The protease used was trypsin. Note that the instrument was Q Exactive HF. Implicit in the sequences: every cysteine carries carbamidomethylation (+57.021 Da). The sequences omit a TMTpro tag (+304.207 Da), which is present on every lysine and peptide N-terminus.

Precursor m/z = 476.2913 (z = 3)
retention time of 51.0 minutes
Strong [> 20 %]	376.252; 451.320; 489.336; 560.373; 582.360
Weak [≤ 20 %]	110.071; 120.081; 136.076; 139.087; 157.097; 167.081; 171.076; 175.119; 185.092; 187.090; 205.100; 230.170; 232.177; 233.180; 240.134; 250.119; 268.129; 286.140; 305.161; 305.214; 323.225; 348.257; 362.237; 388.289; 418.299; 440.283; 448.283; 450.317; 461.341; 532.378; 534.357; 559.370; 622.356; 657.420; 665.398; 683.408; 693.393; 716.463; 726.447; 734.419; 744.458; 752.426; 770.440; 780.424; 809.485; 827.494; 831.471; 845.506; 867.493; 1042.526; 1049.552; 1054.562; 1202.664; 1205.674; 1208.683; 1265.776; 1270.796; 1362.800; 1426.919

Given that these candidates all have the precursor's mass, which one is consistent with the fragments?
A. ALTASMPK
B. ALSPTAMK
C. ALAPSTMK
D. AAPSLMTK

Answer: C (ALAPSTMK). How many b and y ions does each candidate match? 3 for A, 5 for B, 11 for C and 4 for D.

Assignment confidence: firm, 99%
Assigned peaks: internal-PS-CO at 157.10, internal-PS-H2O at 167.08, internal-PS at 185.09, internal-PST-H2O at 268.13, internal-PST at 286.14, tag ion at 305.21, a1 at 348.26, b1 at 376.25, y1 at 451.32, a2 at 461.34, b2 at 489.34, a3 at 532.38, b3 at 560.37, y2 at 582.36, b4 at 657.42, y3-H2O at 665.40, y3 at 683.41, a5 at 716.46, b5-H2O at 726.45, b5 at 744.46, y4-H2O at 752.43, y4 at 770.44, b6-H2O at 827.49, b6 at 845.51, y5 at 867.49